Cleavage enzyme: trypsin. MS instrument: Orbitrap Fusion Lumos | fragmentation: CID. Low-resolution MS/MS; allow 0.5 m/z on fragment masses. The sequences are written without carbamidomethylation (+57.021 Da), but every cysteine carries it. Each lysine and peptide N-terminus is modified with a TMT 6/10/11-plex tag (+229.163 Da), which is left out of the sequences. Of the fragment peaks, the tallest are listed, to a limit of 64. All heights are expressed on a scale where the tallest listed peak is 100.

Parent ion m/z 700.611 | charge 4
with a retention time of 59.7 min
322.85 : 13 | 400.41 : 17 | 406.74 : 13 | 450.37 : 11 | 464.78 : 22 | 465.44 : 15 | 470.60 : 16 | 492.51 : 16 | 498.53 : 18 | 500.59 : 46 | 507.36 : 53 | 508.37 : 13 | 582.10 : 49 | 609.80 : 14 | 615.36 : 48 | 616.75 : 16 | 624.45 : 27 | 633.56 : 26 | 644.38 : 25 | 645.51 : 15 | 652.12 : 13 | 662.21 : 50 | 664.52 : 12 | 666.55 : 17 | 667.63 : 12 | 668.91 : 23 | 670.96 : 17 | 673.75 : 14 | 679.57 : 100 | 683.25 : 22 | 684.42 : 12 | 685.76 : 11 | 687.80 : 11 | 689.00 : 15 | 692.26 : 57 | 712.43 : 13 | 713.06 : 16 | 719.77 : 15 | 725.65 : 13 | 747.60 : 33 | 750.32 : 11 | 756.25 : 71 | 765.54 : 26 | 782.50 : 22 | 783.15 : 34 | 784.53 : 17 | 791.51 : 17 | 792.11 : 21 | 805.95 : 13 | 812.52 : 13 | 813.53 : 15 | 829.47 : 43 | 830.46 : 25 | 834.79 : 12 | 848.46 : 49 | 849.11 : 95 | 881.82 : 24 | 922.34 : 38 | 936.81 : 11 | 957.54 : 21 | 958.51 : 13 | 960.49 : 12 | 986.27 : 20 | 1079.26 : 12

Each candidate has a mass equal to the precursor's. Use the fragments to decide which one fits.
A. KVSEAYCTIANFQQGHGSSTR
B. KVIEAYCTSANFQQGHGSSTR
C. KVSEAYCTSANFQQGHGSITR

B, namely KVIEAYCTSANFQQGHGSSTR.

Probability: 99%
Peak labels: y6^2 (322.85), b3^2 (400.41), y4 (450.37), b5^2 (500.59), y5 (507.36), y5 M+1 (508.37), b6^2 (582.10), y11^2 (609.80), y6 (644.38), b7^2 (662.21), y13^2 (689.00), b8^2 (712.43), b9^2 (756.25), b10^2 (791.51), y8 (829.47), y8 M+1 (830.46), b11^2 (848.46), b12^2 (922.34), y17^2 (936.81), y9 (957.54), y9 M+1 (958.51), b13^2 (986.27)